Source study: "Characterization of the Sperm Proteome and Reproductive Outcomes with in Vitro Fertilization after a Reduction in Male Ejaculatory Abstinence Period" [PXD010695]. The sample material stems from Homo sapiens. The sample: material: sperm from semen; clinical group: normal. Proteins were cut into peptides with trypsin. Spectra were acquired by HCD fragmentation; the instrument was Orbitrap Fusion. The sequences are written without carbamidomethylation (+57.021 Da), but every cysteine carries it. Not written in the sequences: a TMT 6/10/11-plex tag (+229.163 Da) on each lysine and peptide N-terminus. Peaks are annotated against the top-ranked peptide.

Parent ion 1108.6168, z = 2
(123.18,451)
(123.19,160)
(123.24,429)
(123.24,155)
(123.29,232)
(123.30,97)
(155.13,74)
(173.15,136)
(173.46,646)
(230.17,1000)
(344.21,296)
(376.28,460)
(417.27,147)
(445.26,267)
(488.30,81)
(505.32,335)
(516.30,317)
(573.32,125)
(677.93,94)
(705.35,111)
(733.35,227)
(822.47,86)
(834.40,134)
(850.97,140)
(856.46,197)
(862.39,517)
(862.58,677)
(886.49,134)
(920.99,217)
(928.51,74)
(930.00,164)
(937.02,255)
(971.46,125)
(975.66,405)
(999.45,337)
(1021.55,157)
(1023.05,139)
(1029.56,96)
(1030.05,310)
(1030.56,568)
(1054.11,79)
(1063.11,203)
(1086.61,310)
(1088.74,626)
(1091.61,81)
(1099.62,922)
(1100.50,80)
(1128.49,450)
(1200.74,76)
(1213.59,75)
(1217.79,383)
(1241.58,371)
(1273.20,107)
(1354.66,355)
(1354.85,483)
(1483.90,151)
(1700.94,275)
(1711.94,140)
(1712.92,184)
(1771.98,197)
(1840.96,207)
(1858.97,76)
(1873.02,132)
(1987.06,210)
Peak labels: y1+ at 376.28, y2+ at 505.32, y3+ at 862.58, y4+ at 975.66, y5+ at 1088.74, y6+ at 1217.79, y7+ at 1354.85, y7++ at 677.93, y8+ at 1483.90, y9++ at 822.47, y10+ at 1700.94, y10++ at 850.97, y11+ at 1771.98, y11++ at 886.49, y12+ at 1873.02, y12++ at 937.02, b1+ at 344.21, b2+ at 445.26, b3+ at 516.30, b4+ at 573.32, b5+ at 733.35, b6+ at 862.39, b7+ at 999.45, b8+ at 1128.49, b9+ at 1241.58, b10+ at 1354.66, b11+ at 1711.94, b11++ at 856.46, b12+ at 1840.96, b12++ at 920.99, a2+ at 417.27, a3+ at 488.30, a5+ at 705.35, a6+ at 834.40, a7+ at 971.46, a8+ at 1100.50, a9+ at 1213.59, prec-H2O++ at 1099.62, tag ion at 230.17
Rank 1: NTAGCEHELLKEK (near certain)
Calculated mass: 2215.2239 Da
Mass error: -2.2 ppm
Explained intensity: 69%
Bond coverage: 12 of 12
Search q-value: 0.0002
Protein match: Cysteine-rich secretory protein 2 (CRISP2, P16562)
Taxon: Homo sapiens
Neutral mass: 2215.219 Da